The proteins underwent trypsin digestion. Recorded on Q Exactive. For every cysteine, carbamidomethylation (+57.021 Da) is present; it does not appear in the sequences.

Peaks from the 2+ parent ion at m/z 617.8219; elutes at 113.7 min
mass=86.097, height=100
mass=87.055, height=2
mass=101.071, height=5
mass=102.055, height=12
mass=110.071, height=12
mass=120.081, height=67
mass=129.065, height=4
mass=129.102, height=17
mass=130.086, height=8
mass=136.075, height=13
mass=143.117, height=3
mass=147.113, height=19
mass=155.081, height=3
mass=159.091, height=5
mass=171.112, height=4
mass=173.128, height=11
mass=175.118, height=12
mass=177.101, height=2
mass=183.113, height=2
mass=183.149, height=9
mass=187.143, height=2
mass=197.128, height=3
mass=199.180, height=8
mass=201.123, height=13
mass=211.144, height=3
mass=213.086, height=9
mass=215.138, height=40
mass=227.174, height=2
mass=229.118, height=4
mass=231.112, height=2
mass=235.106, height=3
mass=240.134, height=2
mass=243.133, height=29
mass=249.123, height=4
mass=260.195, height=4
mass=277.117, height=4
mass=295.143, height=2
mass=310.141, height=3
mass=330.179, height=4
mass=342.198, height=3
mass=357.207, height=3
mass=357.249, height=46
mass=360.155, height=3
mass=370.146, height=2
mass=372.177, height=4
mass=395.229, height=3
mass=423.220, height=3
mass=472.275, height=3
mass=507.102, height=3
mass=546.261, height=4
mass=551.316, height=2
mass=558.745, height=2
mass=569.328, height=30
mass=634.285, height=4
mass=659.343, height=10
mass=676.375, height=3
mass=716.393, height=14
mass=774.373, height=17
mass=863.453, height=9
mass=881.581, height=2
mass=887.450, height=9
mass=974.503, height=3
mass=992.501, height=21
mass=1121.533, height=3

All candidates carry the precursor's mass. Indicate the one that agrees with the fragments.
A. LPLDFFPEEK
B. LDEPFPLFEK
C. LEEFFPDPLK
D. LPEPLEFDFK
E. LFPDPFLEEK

Answer: C
b and y ions that find a matching peak: 3 for A, 4 for B, 11 for C, 3 for D and 2 for E.

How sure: almost certain
Annotation: imm. L/I 86.10, imm. F 120.08, y3 357.25, a2 215.14, y5 569.33, b2 243.13, y8 992.50, y1 147.11, y1-H2O 129.10, y6 716.39, imm. E 102.06, y7 863.45, PD internal 213.09, PL-CO internal 183.15, y1-NH3 130.09, b3 372.18, EF-CO internal 249.12, EF internal 277.12, y2 260.20, PDPL internal 423.22, FPD internal 360.16, y4 472.28, y9 1121.53, PDP internal 310.14, y8-H2O 974.50, PL internal 211.14, y5-H2O 551.32, FF internal 295.14